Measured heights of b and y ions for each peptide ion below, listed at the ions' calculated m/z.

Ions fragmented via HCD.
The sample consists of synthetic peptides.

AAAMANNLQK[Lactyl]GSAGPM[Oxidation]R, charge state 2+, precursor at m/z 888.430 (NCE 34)
143.081: 18 "b2",
175.119: 100 "y1",
214.119: 55 "b3",
345.159: 11 "b4",
419.207: 6 "y3",
476.229: 19 "y4",
530.239: 5 "b6",
547.266: 7 "y5",
634.298: 9 "y6",
644.282: 15 "b7",
691.319: 41 "y7",
891.435: 20 "y8",
1019.494: 24 "y9",
1132.578: 13 "y10",
1246.621: 10 "y11",
1360.664: 8 "y12",
1431.701: 5 "y13"

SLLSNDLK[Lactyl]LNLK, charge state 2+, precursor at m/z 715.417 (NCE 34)
147.113: 19 "y1",
201.123: 100 "b2",
260.197: 14 "y2",
314.207: 24 "b3",
374.240: 28 "y3",
401.239: 3 "b4",
487.324: 36 "y4",
515.282: 2 "b5",
630.309: 8 "b6",
687.440: 31 "y5",
743.393: 8 "b7",
800.524: 23 "y6",
915.551: 24 "y7",
1029.594: 29 "y8",
1116.626: 76 "y9",
1229.710: 25 "y10"

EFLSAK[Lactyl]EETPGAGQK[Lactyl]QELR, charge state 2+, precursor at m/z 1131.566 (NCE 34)
175.119: 13 "y1",
277.118: 13 "b2",
288.203: 8 "y2",
390.202: 3 "b3",
417.246: 4 "y3",
545.304: 4 "y4",
578.309: 3 "y10++",
745.420: 6 "y5",
930.500: 12 "y7",
1001.537: 8 "y8",
1058.559: 5 "y9",
1155.612: 100 "y10",
1256.659: 23 "y11",
1385.702: 18 "y12",
1514.745: 18 "y13",
1714.861: 11 "y14",
1872.930: 3 "y16"

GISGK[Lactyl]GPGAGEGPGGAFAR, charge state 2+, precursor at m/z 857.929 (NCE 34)
175.119: 22 "y1",
246.156: 7 "y2",
258.145: 15 "b3",
315.166: 7 "b4",
393.224: 9 "y3",
572.281: 25 "y13++",
600.791: 7 "y14++",
675.357: 20 "y7",
732.379: 44 "y8",
797.415: 7 "b9",
918.443: 63 "y10",
989.480: 13 "y11",
1046.501: 17 "y12",
1143.554: 78 "y13",
1200.576: 100 "y14"

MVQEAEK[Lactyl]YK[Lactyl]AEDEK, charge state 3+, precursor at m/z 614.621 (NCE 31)
147.113: 31 "y1",
231.116: 25 "b2",
276.155: 44 "y2",
296.135: 2 "y5++",
359.175: 20 "b3",
391.182: 28 "y3",
396.193: 14 "y6++",
444.710: 1 "b7++",
477.724: 19 "y7++",
488.217: 17 "b4",
520.225: 29 "y4",
559.254: 16 "b5",
577.782: 9 "y8++",
591.262: 100 "y5",
677.822: 1 "y10++",
688.297: 18 "b6",
742.344: 1 "y11++",
791.378: 77 "y6",
888.413: 20 "b7",
954.441: 59 "y7",
1051.476: 10 "b8",
1154.558: 12 "y8",
1251.593: 1 "b9",
1283.600: 4 "y9",
1322.630: 1 "b10",
1354.637: 4 "y10",
1483.680: 1 "y11"

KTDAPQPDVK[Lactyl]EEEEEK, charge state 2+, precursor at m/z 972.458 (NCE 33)
147.113: 20 "y1",
230.150: 7 "b2",
276.155: 23 "y2",
345.177: 16 "b3",
405.198: 9 "y3",
416.214: 35 "b4",
513.267: 7 "b5",
534.241: 10 "y4",
641.320: 39 "b11++",
641.325: 39 "b6",
652.299: 7 "y10++",
663.283: 18 "y5",
738.378: 3 "b7",
764.854: 6 "y12++",
770.362: 10 "b13++",
792.326: 9 "y6",
800.373: 2 "y13++",
853.405: 13 "b8",
899.405: 12 "b15++",
908.410: 3 "y15++",
952.473: 16 "b9",
992.442: 29 "y7",
1091.510: 22 "y8",
1152.589: 8 "b10",
1206.537: 6 "y9",
1281.632: 8 "b11",
1303.590: 100 "y10",
1410.675: 4 "b12",
1528.701: 56 "y12",
1539.717: 4 "b13",
1599.738: 10 "y13",
1668.760: 5 "b14",
1714.765: 5 "y14",
1797.802: 3 "b15",
1815.813: 4 "y15"

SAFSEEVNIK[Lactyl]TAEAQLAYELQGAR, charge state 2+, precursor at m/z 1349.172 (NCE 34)
175.119: 74 "y1",
303.178: 18 "y3",
306.145: 19 "b3",
431.236: 20 "y4",
544.320: 40 "y5",
651.262: 25 "b6",
673.363: 40 "y6",
836.426: 46 "y7",
907.463: 59 "y8",
931.463: 11 "b17++",
977.457: 17 "b9",
1020.547: 19 "y9",
1148.606: 46 "y10",
1219.643: 66 "y11",
1419.723: 53 "y13",
1520.770: 100 "y14",
1720.886: 59 "y15",
1833.970: 19 "y16",
1948.013: 31 "y17"